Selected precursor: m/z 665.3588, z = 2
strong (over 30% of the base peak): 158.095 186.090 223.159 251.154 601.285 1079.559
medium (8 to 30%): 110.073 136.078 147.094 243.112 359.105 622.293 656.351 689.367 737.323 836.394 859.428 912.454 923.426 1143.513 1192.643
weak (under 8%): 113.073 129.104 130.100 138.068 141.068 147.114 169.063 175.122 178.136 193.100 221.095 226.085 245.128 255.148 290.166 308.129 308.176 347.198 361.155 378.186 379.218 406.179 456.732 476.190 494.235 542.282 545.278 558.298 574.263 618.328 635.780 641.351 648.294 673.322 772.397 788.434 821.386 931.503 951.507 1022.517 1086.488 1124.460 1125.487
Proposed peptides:
#1 HLGAYVATTGSPR	99%
Modified residues: none | Elemental formula: C58H92N18O18 | Cleavages seen: 8 of 12 | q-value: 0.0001 | Neutral mass: 1328.703 Da
Peak identities:
imm(H)	110.073
imm(Y)	136.078
y1-NH3	158.095
y1	175.122
a2	223.159
b2	251.154
y2-NH3	255.148
b3-H2O	290.166
b3	308.176
b4	379.218
b5	542.282
y6	618.328
b6	641.351
p-H2O²⁺	656.351
y7	689.367
y8	788.434
y9	951.507
y11	1079.559
y12	1192.643
Looks chimeric with: NAGYSVDGAM(+15.99)AEK, 2+, precursor 664.80. Ions: y1 147.114, b2 186.090, b3 243.112, y3 347.198, b4 406.179, y4 494.235, y6 622.293, y7 737.323, y8 836.394, y9 923.426, y10 1086.488, y11 1143.513

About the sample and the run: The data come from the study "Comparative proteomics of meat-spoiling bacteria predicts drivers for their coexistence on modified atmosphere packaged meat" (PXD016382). Recorded for this sample: material: bacterial cells; medium: meat simulation medium; time: exponential growth phase. Enzyme used for proteolysis: trypsin. Mass spectrometer Q Exactive HF-X, fragmentation HCD.